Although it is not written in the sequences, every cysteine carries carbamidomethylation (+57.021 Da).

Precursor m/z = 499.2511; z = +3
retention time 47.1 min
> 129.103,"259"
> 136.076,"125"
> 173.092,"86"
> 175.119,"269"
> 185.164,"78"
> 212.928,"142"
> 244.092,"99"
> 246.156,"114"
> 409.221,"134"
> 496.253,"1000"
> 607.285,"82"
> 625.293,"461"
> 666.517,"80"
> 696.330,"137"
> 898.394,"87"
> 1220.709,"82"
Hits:
1) LKNELSDAESYAR [near certain]
Calculated mass: 1494.7314 Da
Mass error: +0.0 ppm
Share of listed intensity explained: 78%
Bonds covered: 7 of 12
Precursor neutral mass: 1494.731 Da
Order not shown by the fragments: L1-L5, S6-D7
Assignments: 136.076 is imm(Y), 175.119 is y1+, 244.092 is int(NE), 246.156 is y2+, 409.221 is y3+, 496.253 is y4+, 607.285 is y5-H2O+, 625.293 is y5+, 696.330 is y6+, 898.394 is y8+

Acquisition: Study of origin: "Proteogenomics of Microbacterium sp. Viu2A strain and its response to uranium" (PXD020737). The sample under study is from Microbacterium sp. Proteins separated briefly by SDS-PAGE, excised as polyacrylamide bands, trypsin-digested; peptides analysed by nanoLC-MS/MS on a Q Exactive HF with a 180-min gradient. Digestion: trypsin. Which instrument? Q Exactive HF.